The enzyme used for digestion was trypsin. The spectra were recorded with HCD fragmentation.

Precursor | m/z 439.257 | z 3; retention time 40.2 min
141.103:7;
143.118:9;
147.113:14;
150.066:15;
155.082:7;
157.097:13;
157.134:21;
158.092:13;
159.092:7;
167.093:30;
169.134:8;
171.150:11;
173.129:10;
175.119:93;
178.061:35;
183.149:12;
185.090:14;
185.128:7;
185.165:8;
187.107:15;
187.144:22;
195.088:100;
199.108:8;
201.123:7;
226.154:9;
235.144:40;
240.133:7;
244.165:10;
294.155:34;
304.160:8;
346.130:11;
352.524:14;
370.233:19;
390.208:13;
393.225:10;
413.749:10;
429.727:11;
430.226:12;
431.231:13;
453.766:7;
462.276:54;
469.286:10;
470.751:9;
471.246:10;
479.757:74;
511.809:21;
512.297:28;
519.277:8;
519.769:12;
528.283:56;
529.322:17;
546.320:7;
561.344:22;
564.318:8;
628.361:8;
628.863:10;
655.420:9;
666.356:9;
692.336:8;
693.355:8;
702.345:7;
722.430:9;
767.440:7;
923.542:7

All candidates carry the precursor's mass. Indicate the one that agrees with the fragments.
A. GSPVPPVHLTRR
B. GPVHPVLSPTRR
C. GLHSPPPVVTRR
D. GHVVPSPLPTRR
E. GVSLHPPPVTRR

GHVVPSPLPTRR (D). The number of matched b and y ions is 1 for A, 3 for B, 2 for C, 11 for D and 3 for E.

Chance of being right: 0.99
Assigned peaks: 158.092 (y1-NH3); 167.093 (a2); 175.119 (y1); 195.088 (b2); 199.108 (PT internal); 294.155 (b3); 370.233 (y6^2); 393.225 (b4); 413.749 (y7^2); 453.766 (y8-NH3^2); 462.276 (y8^2); 511.809 (y9^2); 512.297 (y4-NH3); 529.322 (y4); 561.344 (y10^2); 722.430 (y6-NH3); 923.542 (y8)